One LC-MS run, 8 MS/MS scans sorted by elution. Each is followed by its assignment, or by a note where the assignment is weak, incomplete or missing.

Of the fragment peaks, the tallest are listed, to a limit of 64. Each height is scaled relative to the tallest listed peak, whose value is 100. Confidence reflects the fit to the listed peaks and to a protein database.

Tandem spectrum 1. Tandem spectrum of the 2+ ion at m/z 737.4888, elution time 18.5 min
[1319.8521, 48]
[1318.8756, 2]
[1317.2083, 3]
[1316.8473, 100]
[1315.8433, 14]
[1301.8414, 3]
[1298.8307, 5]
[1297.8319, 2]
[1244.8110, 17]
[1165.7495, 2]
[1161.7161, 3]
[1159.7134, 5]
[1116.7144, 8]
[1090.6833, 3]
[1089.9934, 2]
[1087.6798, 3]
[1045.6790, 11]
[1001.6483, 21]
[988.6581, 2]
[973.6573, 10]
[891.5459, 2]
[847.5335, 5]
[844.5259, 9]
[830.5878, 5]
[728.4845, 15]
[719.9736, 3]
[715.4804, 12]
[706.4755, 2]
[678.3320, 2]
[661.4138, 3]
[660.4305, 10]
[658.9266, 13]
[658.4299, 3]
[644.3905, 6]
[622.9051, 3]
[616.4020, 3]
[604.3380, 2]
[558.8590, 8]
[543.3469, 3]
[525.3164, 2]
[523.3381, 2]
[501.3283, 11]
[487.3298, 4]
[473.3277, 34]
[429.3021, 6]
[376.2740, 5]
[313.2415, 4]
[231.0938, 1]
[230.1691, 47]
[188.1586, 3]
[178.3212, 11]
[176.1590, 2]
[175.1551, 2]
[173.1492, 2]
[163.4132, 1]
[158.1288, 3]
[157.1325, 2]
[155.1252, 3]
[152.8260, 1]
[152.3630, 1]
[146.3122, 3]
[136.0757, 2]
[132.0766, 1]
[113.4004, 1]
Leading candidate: [+229.1629]-KAGGTK[+229.1629]PK[+229.1629] - 60%; else K[+229.1629]AGGTK[+229.1629]PK[+229.1629] - 30%
Source protein: Histone H1.2 (H1-2, P16403)
Fragment matches, assuming the first:
[1319.8521, 48] (unassigned)
[1318.8756, 2] (unassigned)
[1317.2083, 3] (unassigned)
[1316.8473, 100] (unassigned)
[1315.8433, 14] (unassigned)
[1301.8414, 3] (unassigned)
[1298.8307, 5] (unassigned)
[1297.8319, 2] (unassigned)
[1244.8110, 17] (unassigned)
[1165.7495, 2] (unassigned)
[1161.7161, 3] (unassigned)
[1159.7134, 5] (unassigned)
[1116.7144, 8] (y7)
[1090.6833, 3] (unassigned)
[1089.9934, 2] (unassigned)
[1087.6798, 3] (unassigned)
[1045.6790, 11] (y6)
[1001.6483, 21] (b6)
[988.6581, 2] (y5)
[973.6573, 10] (a6)
[891.5459, 2] (unassigned)
[847.5335, 5] (unassigned)
[844.5259, 9] (unassigned)
[830.5878, 5] (y3)
[728.4845, 15] (prec-H2O^2)
[719.9736, 3] (unassigned)
[715.4804, 12] (unassigned)
[706.4755, 2] (unassigned)
[678.3320, 2] (unassigned)
[661.4138, 3] (unassigned)
[660.4305, 10] (unassigned)
[658.9266, 13] (unassigned)
[658.4299, 3] (unassigned)
[644.3905, 6] (b5)
[622.9051, 3] (unassigned)
[616.4020, 3] (unassigned)
[604.3380, 2] (unassigned)
[558.8590, 8] (y7^2)
[543.3469, 3] (b4)
[525.3164, 2] (unassigned)
[523.3381, 2] (y6^2)
[501.3283, 11] (b6^2)
[487.3298, 4] (unassigned)
[473.3277, 34] (y2)
[429.3021, 6] (b2)
[376.2740, 5] (y1)
[313.2415, 4] (unassigned)
[231.0938, 1] (unassigned)
[230.1691, 47] (tag ion)
[188.1586, 3] (unassigned)
[178.3212, 11] (unassigned)
[176.1590, 2] (unassigned)
[175.1551, 2] (unassigned)
[173.1492, 2] (unassigned)
[163.4132, 1] (unassigned)
[158.1288, 3] (unassigned)
[157.1325, 2] (unassigned)
[155.1252, 3] (unassigned)
[152.8260, 1] (unassigned)
[152.3630, 1] (unassigned)
[146.3122, 3] (unassigned)
[136.0757, 2] (unassigned)
[132.0766, 1] (unassigned)
[113.4004, 1] (unassigned)

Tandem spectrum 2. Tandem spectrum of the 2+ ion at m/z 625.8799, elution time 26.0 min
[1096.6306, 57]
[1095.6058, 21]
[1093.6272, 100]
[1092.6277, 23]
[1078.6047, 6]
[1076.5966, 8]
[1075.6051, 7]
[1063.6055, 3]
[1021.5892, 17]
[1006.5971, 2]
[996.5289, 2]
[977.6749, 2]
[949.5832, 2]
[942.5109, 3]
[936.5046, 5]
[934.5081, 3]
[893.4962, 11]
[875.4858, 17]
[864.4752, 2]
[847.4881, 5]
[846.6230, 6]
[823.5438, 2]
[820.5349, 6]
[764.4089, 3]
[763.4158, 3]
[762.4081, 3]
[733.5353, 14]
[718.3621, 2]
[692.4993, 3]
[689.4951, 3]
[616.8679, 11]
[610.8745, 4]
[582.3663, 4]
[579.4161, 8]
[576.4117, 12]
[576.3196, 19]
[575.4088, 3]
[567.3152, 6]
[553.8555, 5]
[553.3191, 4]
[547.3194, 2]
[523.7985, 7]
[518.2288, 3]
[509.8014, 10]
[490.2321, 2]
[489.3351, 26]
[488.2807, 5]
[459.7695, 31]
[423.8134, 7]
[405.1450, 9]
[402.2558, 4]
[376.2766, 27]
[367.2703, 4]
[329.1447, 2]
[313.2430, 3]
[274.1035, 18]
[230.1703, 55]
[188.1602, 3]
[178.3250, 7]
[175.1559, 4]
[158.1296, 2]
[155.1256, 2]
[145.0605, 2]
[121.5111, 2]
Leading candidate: SGEMIK[+229.1629]K[+229.1629] - 99%
Calculated mass: 1249.7470 Da | Bonds covered: 6 of 6 | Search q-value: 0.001 | Source protein: Far upstream element-binding protein 2 (KHSRP, Q92945)
Fragment matches:
[1096.6306, 57] (unassigned)
[1095.6058, 21] (unassigned)
[1093.6272, 100] (unassigned)
[1092.6277, 23] (unassigned)
[1078.6047, 6] (unassigned)
[1076.5966, 8] (unassigned)
[1075.6051, 7] (unassigned)
[1063.6055, 3] (unassigned)
[1021.5892, 17] (unassigned)
[1006.5971, 2] (unassigned)
[996.5289, 2] (unassigned)
[977.6749, 2] (unassigned)
[949.5832, 2] (unassigned)
[942.5109, 3] (unassigned)
[936.5046, 5] (unassigned)
[934.5081, 3] (unassigned)
[893.4962, 11] (unassigned)
[875.4858, 17] (b6)
[864.4752, 2] (unassigned)
[847.4881, 5] (a6)
[846.6230, 6] (y3)
[823.5438, 2] (unassigned)
[820.5349, 6] (unassigned)
[764.4089, 3] (unassigned)
[763.4158, 3] (unassigned)
[762.4081, 3] (unassigned)
[733.5353, 14] (y2)
[718.3621, 2] (unassigned)
[692.4993, 3] (unassigned)
[689.4951, 3] (unassigned)
[616.8679, 11] (unassigned)
[610.8745, 4] (unassigned)
[582.3663, 4] (y6^2)
[579.4161, 8] (unassigned)
[576.4117, 12] (unassigned)
[576.3196, 19] (unassigned)
[575.4088, 3] (unassigned)
[567.3152, 6] (unassigned)
[553.8555, 5] (y5^2)
[553.3191, 4] (unassigned)
[547.3194, 2] (unassigned)
[523.7985, 7] (unassigned)
[518.2288, 3] (b5)
[509.8014, 10] (unassigned)
[490.2321, 2] (a5)
[489.3351, 26] (y4^2)
[488.2807, 5] (unassigned)
[459.7695, 31] (unassigned)
[423.8134, 7] (unassigned)
[405.1450, 9] (b4)
[402.2558, 4] (unassigned)
[376.2766, 27] (y1)
[367.2703, 4] (unassigned)
[329.1447, 2] (unassigned)
[313.2430, 3] (unassigned)
[274.1035, 18] (b3)
[230.1703, 55] (tag ion)
[188.1602, 3] (unassigned)
[178.3250, 7] (unassigned)
[175.1559, 4] (unassigned)
[158.1296, 2] (unassigned)
[155.1256, 2] (unassigned)
[145.0605, 2] (b2)
[121.5111, 2] (unassigned)

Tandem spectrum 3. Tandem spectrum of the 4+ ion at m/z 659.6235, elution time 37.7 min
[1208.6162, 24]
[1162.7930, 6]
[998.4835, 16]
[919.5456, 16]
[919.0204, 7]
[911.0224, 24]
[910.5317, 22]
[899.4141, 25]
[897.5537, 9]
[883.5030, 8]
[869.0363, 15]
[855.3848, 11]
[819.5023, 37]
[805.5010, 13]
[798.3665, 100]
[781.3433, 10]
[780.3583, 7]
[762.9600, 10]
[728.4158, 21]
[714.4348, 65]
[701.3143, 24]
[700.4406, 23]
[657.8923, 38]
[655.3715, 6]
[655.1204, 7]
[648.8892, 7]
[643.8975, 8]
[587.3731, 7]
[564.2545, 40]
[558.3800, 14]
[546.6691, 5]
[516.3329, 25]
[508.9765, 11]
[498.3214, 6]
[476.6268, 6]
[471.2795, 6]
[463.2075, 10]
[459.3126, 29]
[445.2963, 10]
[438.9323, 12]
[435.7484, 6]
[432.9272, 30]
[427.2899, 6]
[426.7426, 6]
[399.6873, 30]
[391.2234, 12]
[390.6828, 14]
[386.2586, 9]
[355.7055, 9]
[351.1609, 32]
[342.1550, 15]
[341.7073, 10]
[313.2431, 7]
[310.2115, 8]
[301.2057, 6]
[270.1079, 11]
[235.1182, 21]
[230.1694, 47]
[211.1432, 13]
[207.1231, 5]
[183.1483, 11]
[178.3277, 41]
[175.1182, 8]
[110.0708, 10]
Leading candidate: TK[+229.1629]GPDAASK[+229.1629]LPLVTPHTQC[+57.0215]R - 99%
Calculated mass: 2634.4681 Da | Bonds covered: 15 of 19 | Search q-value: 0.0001 | Source protein: 26S proteasome regulatory subunit 4 (PSMC1, P62191)
Fragment matches:
[1208.6162, 24] (y10)
[1162.7930, 6] (unassigned)
[998.4835, 16] (y8)
[919.5456, 16] (unassigned)
[919.0204, 7] (y14^2)
[911.0224, 24] (unassigned)
[910.5317, 22] (unassigned)
[899.4141, 25] (y7)
[897.5537, 9] (unassigned)
[883.5030, 8] (y13^2)
[869.0363, 15] (b13^2)
[855.3848, 11] (unassigned)
[819.5023, 37] (b12^2)
[805.5010, 13] (unassigned)
[798.3665, 100] (y6)
[781.3433, 10] (y6-NH3)
[780.3583, 7] (y6-H2O)
[762.9600, 10] (b11^2)
[728.4158, 21] (b5)
[714.4348, 65] (b10^2)
[701.3143, 24] (y5)
[700.4406, 23] (unassigned)
[657.8923, 38] (b9^2)
[655.3715, 6] (prec-NH3^4)
[655.1204, 7] (prec-H2O^4)
[648.8892, 7] (b9-H2O^2)
[643.8975, 8] (unassigned)
[587.3731, 7] (int. AASK[+229.1629])
[564.2545, 40] (y4)
[558.3800, 14] (int. SK[+229.1629]L)
[546.6691, 5] (b12^3)
[516.3329, 25] (b3)
[508.9765, 11] (b11^3)
[498.3214, 6] (b3-H2O)
[476.6268, 6] (b10^3)
[471.2795, 6] (unassigned)
[463.2075, 10] (y3)
[459.3126, 29] (b2)
[445.2963, 10] (int. SK[+229.1629])
[438.9323, 12] (b9^3)
[435.7484, 6] (b7^2)
[432.9272, 30] (unassigned)
[427.2899, 6] (int. SK[+229.1629]-H2O)
[426.7426, 6] (b7-H2O^2)
[399.6873, 30] (y6^2)
[391.2234, 12] (b6-H2O^2)
[390.6828, 14] (y6-H2O^2)
[386.2586, 9] (unassigned)
[355.7055, 9] (b5-H2O^2)
[351.1609, 32] (y5^2)
[342.1550, 15] (y5-H2O^2)
[341.7073, 10] (unassigned)
[313.2431, 7] (unassigned)
[310.2115, 8] (int. PLV)
[301.2057, 6] (unassigned)
[270.1079, 11] (int. GPD)
[235.1182, 21] (int. PH)
[230.1694, 47] (tag ion)
[211.1432, 13] (int. LP)
[207.1231, 5] (int. PH-CO)
[183.1483, 11] (int. LP-CO)
[178.3277, 41] (unassigned)
[175.1182, 8] (y1)
[110.0708, 10] (immonium H)

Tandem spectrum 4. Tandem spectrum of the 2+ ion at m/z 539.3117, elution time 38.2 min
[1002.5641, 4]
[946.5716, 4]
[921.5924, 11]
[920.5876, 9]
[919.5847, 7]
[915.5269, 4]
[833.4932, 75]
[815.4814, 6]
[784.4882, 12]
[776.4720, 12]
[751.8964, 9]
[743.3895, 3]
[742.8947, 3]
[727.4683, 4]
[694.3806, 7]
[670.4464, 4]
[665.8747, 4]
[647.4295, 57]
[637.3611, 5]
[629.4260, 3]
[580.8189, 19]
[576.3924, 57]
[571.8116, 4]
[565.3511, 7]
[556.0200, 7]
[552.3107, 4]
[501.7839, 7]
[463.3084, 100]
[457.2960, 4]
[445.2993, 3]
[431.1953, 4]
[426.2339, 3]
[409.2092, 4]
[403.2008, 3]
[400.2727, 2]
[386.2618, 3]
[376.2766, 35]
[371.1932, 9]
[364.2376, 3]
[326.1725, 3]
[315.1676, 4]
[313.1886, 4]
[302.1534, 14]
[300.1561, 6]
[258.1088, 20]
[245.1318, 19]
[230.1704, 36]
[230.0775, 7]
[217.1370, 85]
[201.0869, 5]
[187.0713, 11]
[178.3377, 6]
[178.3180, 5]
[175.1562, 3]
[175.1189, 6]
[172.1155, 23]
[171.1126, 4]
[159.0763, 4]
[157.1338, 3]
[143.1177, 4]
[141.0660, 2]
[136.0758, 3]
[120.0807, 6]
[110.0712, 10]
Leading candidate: MLGEALSK[+229.1629] - 99%
Calculated mass: 1076.6103 Da | Bonds covered: 7 of 7 | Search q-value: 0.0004 | Source protein: Prohibitin-2 (PHB2, Q99623)
Fragment matches:
[1002.5641, 4] (unassigned)
[946.5716, 4] (y7)
[921.5924, 11] (unassigned)
[920.5876, 9] (unassigned)
[919.5847, 7] (unassigned)
[915.5269, 4] (unassigned)
[833.4932, 75] (y6)
[815.4814, 6] (y6-H2O)
[784.4882, 12] (unassigned)
[776.4720, 12] (y5)
[751.8964, 9] (unassigned)
[743.3895, 3] (unassigned)
[742.8947, 3] (unassigned)
[727.4683, 4] (unassigned)
[694.3806, 7] (unassigned)
[670.4464, 4] (unassigned)
[665.8747, 4] (unassigned)
[647.4295, 57] (y4)
[637.3611, 5] (unassigned)
[629.4260, 3] (unassigned)
[580.8189, 19] (unassigned)
[576.3924, 57] (y3)
[571.8116, 4] (unassigned)
[565.3511, 7] (unassigned)
[556.0200, 7] (unassigned)
[552.3107, 4] (unassigned)
[501.7839, 7] (unassigned)
[463.3084, 100] (y2)
[457.2960, 4] (unassigned)
[445.2993, 3] (y2-H2O)
[431.1953, 4] (b4)
[426.2339, 3] (unassigned)
[409.2092, 4] (unassigned)
[403.2008, 3] (a4)
[400.2727, 2] (unassigned)
[386.2618, 3] (unassigned)
[376.2766, 35] (y1)
[371.1932, 9] (int. LGEA)
[364.2376, 3] (unassigned)
[326.1725, 3] (unassigned)
[315.1676, 4] (unassigned)
[313.1886, 4] (unassigned)
[302.1534, 14] (b3)
[300.1561, 6] (int. LGE)
[258.1088, 20] (int. GEA)
[245.1318, 19] (b2)
[230.1704, 36] (tag ion)
[230.0775, 7] (unassigned)
[217.1370, 85] (a2)
[201.0869, 5] (int. EA)
[187.0713, 11] (int. GE)
[178.3377, 6] (unassigned)
[178.3180, 5] (unassigned)
[175.1562, 3] (unassigned)
[175.1189, 6] (unassigned)
[172.1155, 23] (unassigned)
[171.1126, 4] (int. LG)
[159.0763, 4] (int. GE-CO)
[157.1338, 3] (unassigned)
[143.1177, 4] (int. LG-CO)
[141.0660, 2] (unassigned)
[136.0758, 3] (unassigned)
[120.0807, 6] (unassigned)
[110.0712, 10] (unassigned)

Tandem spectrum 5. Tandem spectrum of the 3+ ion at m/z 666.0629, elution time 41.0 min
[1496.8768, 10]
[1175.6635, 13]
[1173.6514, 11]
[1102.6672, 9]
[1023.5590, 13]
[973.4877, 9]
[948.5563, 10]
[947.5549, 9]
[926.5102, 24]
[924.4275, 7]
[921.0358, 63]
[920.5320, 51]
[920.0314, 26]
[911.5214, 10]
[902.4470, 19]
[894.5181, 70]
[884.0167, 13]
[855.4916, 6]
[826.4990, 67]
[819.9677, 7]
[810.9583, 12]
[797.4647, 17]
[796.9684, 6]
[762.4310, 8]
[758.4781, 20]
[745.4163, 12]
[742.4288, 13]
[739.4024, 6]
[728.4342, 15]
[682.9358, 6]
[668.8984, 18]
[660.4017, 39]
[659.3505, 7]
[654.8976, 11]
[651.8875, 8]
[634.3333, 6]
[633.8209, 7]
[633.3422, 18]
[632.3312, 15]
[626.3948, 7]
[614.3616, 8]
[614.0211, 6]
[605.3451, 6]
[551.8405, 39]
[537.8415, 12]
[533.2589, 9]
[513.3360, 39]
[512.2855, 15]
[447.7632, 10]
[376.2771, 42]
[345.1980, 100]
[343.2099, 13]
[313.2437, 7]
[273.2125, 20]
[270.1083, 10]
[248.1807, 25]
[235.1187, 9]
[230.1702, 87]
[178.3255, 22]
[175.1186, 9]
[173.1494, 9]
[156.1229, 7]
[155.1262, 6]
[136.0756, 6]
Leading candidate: [+229.1629]-N[+0.9840]GMVLK[+229.1629]PHFHK[+229.1629] - 99%
Calculated mass: 1995.1697 Da | Bonds covered: 9 of 10 | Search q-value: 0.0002 | Source protein: Large ribosomal subunit protein eL13 (RPL13, P26373)
Fragment matches:
[1496.8768, 10] (unassigned)
[1175.6635, 13] (unassigned)
[1173.6514, 11] (unassigned)
[1102.6672, 9] (b6)
[1023.5590, 13] (unassigned)
[973.4877, 9] (unassigned)
[948.5563, 10] (unassigned)
[947.5549, 9] (unassigned)
[926.5102, 24] (unassigned)
[924.4275, 7] (unassigned)
[921.0358, 63] (unassigned)
[920.5320, 51] (unassigned)
[920.0314, 26] (unassigned)
[911.5214, 10] (unassigned)
[902.4470, 19] (unassigned)
[894.5181, 70] (y5)
[884.0167, 13] (unassigned)
[855.4916, 6] (unassigned)
[826.4990, 67] (y10^2)
[819.9677, 7] (unassigned)
[810.9583, 12] (b10^2)
[797.4647, 17] (y4)
[796.9684, 6] (unassigned)
[762.4310, 8] (unassigned)
[758.4781, 20] (unassigned)
[745.4163, 12] (b5)
[742.4288, 13] (b9^2)
[739.4024, 6] (unassigned)
[728.4342, 15] (unassigned)
[682.9358, 6] (y7^2)
[668.8984, 18] (b8^2)
[660.4017, 39] (y3)
[659.3505, 7] (unassigned)
[654.8976, 11] (unassigned)
[651.8875, 8] (unassigned)
[634.3333, 6] (unassigned)
[633.8209, 7] (unassigned)
[633.3422, 18] (unassigned)
[632.3312, 15] (b4)
[626.3948, 7] (y6^2)
[614.3616, 8] (unassigned)
[614.0211, 6] (unassigned)
[605.3451, 6] (unassigned)
[551.8405, 39] (b6^2)
[537.8415, 12] (unassigned)
[533.2589, 9] (b3)
[513.3360, 39] (y2)
[512.2855, 15] (unassigned)
[447.7632, 10] (y5^2)
[376.2771, 42] (y1)
[345.1980, 100] (b1)
[343.2099, 13] (unassigned)
[313.2437, 7] (unassigned)
[273.2125, 20] (unassigned)
[270.1083, 10] (unassigned)
[248.1807, 25] (unassigned)
[235.1187, 9] (int. PH)
[230.1702, 87] (tag ion)
[178.3255, 22] (unassigned)
[175.1186, 9] (unassigned)
[173.1494, 9] (unassigned)
[156.1229, 7] (unassigned)
[155.1262, 6] (unassigned)
[136.0756, 6] (unassigned)

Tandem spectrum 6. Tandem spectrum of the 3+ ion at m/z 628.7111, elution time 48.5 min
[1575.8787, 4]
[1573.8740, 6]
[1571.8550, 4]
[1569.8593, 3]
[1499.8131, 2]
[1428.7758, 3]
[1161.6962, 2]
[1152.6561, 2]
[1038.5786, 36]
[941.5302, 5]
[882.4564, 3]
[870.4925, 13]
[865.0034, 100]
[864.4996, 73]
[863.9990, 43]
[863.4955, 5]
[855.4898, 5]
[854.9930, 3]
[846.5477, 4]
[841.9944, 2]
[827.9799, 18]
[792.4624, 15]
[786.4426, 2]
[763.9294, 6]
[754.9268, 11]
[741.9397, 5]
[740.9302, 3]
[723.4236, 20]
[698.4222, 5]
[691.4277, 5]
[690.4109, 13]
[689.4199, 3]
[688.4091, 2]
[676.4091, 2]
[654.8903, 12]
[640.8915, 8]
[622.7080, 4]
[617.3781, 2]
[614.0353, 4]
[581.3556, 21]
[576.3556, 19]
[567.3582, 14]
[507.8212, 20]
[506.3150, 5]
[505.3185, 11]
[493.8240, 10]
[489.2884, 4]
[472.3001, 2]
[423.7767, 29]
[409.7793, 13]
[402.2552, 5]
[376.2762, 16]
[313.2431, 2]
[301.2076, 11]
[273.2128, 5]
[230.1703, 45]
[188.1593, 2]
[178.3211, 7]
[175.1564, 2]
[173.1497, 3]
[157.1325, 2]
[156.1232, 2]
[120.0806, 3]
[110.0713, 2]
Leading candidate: [+229.1629]-ATSK[+229.1629]PAFFAEK[+229.1629] - 99%
Calculated mass: 1883.1125 Da | Bonds covered: 10 of 10 | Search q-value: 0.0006 | Source protein: Annexin A1 (ANXA1, P04083) | Termini: one end was not made by the enzyme
Fragment matches:
[1575.8787, 4] (unassigned)
[1573.8740, 6] (unassigned)
[1571.8550, 4] (unassigned)
[1569.8593, 3] (unassigned)
[1499.8131, 2] (unassigned)
[1428.7758, 3] (unassigned)
[1161.6962, 2] (b7)
[1152.6561, 2] (unassigned)
[1038.5786, 36] (y7)
[941.5302, 5] (y6)
[882.4564, 3] (unassigned)
[870.4925, 13] (y5)
[865.0034, 100] (unassigned)
[864.4996, 73] (unassigned)
[863.9990, 43] (unassigned)
[863.4955, 5] (unassigned)
[855.4898, 5] (unassigned)
[854.9930, 3] (unassigned)
[846.5477, 4] (b4)
[841.9944, 2] (unassigned)
[827.9799, 18] (unassigned)
[792.4624, 15] (y10^2)
[786.4426, 2] (unassigned)
[763.9294, 6] (unassigned)
[754.9268, 11] (b10^2)
[741.9397, 5] (y9^2)
[740.9302, 3] (unassigned)
[723.4236, 20] (y4)
[698.4222, 5] (y8^2)
[691.4277, 5] (unassigned)
[690.4109, 13] (b9^2)
[689.4199, 3] (y8-H2O^2)
[688.4091, 2] (unassigned)
[676.4091, 2] (unassigned)
[654.8903, 12] (b8^2)
[640.8915, 8] (unassigned)
[622.7080, 4] (prec-H2O^3)
[617.3781, 2] (unassigned)
[614.0353, 4] (unassigned)
[581.3556, 21] (b7^2)
[576.3556, 19] (y3)
[567.3582, 14] (unassigned)
[507.8212, 20] (b6^2)
[506.3150, 5] (unassigned)
[505.3185, 11] (y2)
[493.8240, 10] (unassigned)
[489.2884, 4] (b3)
[472.3001, 2] (b5^2)
[423.7767, 29] (b4^2)
[409.7793, 13] (unassigned)
[402.2552, 5] (b2)
[376.2762, 16] (y1)
[313.2431, 2] (unassigned)
[301.2076, 11] (b1)
[273.2128, 5] (a1)
[230.1703, 45] (tag ion)
[188.1593, 2] (unassigned)
[178.3211, 7] (unassigned)
[175.1564, 2] (unassigned)
[173.1497, 3] (unassigned)
[157.1325, 2] (unassigned)
[156.1232, 2] (unassigned)
[120.0806, 3] (immonium F)
[110.0713, 2] (unassigned)

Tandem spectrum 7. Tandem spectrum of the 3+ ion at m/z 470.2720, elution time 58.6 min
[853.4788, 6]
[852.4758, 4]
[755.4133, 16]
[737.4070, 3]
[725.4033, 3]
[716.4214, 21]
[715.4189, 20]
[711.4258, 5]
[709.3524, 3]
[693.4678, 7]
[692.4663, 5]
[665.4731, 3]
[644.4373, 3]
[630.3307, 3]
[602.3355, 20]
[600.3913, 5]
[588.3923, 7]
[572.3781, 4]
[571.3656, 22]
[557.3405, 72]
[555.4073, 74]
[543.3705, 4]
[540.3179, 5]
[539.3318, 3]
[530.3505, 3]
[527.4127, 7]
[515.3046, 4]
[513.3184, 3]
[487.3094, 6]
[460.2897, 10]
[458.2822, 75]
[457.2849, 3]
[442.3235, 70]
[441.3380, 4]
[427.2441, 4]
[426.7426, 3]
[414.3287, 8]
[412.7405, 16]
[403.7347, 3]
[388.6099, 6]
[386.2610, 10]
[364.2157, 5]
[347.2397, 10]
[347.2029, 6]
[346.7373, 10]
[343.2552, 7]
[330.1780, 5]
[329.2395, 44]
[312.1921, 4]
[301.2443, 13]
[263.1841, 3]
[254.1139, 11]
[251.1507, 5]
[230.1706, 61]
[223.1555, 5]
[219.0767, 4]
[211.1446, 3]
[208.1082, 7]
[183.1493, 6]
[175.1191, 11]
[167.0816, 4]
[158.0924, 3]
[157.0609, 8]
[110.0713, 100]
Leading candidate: [+229.1629]-LDID[-18.0106]SPPITAR - 60%; else [+229.1629]-LDIDS[-18.0106]PPITAR - 30%
Source protein: Pyruvate kinase PKM (PKM, P14618)
Fragment matches, assuming the first:
[853.4788, 6] (unassigned)
[852.4758, 4] (b6)
[755.4133, 16] (b5)
[737.4070, 3] (b5-H2O)
[725.4033, 3] (unassigned)
[716.4214, 21] (unassigned)
[715.4189, 20] (unassigned)
[711.4258, 5] (unassigned)
[709.3524, 3] (unassigned)
[693.4678, 7] (unassigned)
[692.4663, 5] (unassigned)
[665.4731, 3] (unassigned)
[644.4373, 3] (unassigned)
[630.3307, 3] (unassigned)
[602.3355, 20] (unassigned)
[600.3913, 5] (unassigned)
[588.3923, 7] (unassigned)
[572.3781, 4] (unassigned)
[571.3656, 22] (b3)
[557.3405, 72] (y5)
[555.4073, 74] (unassigned)
[543.3705, 4] (a3)
[540.3179, 5] (y5-NH3)
[539.3318, 3] (y5-H2O)
[530.3505, 3] (unassigned)
[527.4127, 7] (unassigned)
[515.3046, 4] (unassigned)
[513.3184, 3] (unassigned)
[487.3094, 6] (unassigned)
[460.2897, 10] (y4)
[458.2822, 75] (b2)
[457.2849, 3] (unassigned)
[442.3235, 70] (unassigned)
[441.3380, 4] (unassigned)
[427.2441, 4] (unassigned)
[426.7426, 3] (unassigned)
[414.3287, 8] (unassigned)
[412.7405, 16] (unassigned)
[403.7347, 3] (unassigned)
[388.6099, 6] (unassigned)
[386.2610, 10] (unassigned)
[364.2157, 5] (unassigned)
[347.2397, 10] (unassigned)
[347.2029, 6] (y3)
[346.7373, 10] (unassigned)
[343.2552, 7] (b1)
[330.1780, 5] (y3-NH3)
[329.2395, 44] (unassigned)
[312.1921, 4] (int. PIT)
[301.2443, 13] (unassigned)
[263.1841, 3] (unassigned)
[254.1139, 11] (unassigned)
[251.1507, 5] (unassigned)
[230.1706, 61] (tag ion)
[223.1555, 5] (unassigned)
[219.0767, 4] (unassigned)
[211.1446, 3] (unassigned)
[208.1082, 7] (unassigned)
[183.1493, 6] (unassigned)
[175.1191, 11] (y1)
[167.0816, 4] (unassigned)
[158.0924, 3] (y1-NH3)
[157.0609, 8] (unassigned)
[110.0713, 100] (unassigned)

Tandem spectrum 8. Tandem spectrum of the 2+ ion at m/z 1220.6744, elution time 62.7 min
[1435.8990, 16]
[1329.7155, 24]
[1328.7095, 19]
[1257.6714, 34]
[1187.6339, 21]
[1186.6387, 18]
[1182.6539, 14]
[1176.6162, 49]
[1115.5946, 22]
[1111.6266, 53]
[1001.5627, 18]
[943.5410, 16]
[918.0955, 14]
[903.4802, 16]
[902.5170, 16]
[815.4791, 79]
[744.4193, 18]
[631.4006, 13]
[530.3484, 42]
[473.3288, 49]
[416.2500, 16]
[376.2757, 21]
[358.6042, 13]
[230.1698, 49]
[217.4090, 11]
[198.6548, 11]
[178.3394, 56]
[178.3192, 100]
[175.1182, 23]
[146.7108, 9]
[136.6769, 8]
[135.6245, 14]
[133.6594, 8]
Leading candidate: [+229.1629]-WTNLGTVNAAAPAQPSTGPK[+229.1629] picked at isotope +1 - 99%
Calculated mass: 2438.3324 Da | Bonds covered: 13 of 19 | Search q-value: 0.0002 | Source protein: Amyloid beta A4 precursor protein-binding family B member 1-interacting protein (APBB1IP, Q7Z5R6)
Fragment matches:
[1435.8990, 16] (unassigned)
[1329.7155, 24] (b11 isotope)
[1328.7095, 19] (b11)
[1257.6714, 34] (b10)
[1187.6339, 21] (b9 isotope)
[1186.6387, 18] (b9)
[1182.6539, 14] (y10)
[1176.6162, 49] (unassigned)
[1115.5946, 22] (b8)
[1111.6266, 53] (y9)
[1001.5627, 18] (b7)
[943.5410, 16] (y7)
[918.0955, 14] (unassigned)
[903.4802, 16] (unassigned)
[902.5170, 16] (unassigned)
[815.4791, 79] (y6)
[744.4193, 18] (b4)
[631.4006, 13] (y4)
[530.3484, 42] (y3)
[473.3288, 49] (y2)
[416.2500, 16] (b1)
[376.2757, 21] (y1)
[358.6042, 13] (unassigned)
[230.1698, 49] (tag ion)
[217.4090, 11] (unassigned)
[198.6548, 11] (unassigned)
[178.3394, 56] (unassigned)
[178.3192, 100] (unassigned)
[175.1182, 23] (unassigned)
[146.7108, 9] (unassigned)
[136.6769, 8] (unassigned)
[135.6245, 14] (unassigned)
[133.6594, 8] (unassigned)

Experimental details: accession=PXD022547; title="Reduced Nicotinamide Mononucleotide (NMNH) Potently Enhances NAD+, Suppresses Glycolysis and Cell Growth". Organism of origin: Homo sapiens. Experimental condition: material: cultured cells. Peptides were produced with trypsin as the protease. The mass spectrometer used was Orbitrap Fusion Lumos, with HCD as the fragmentation method.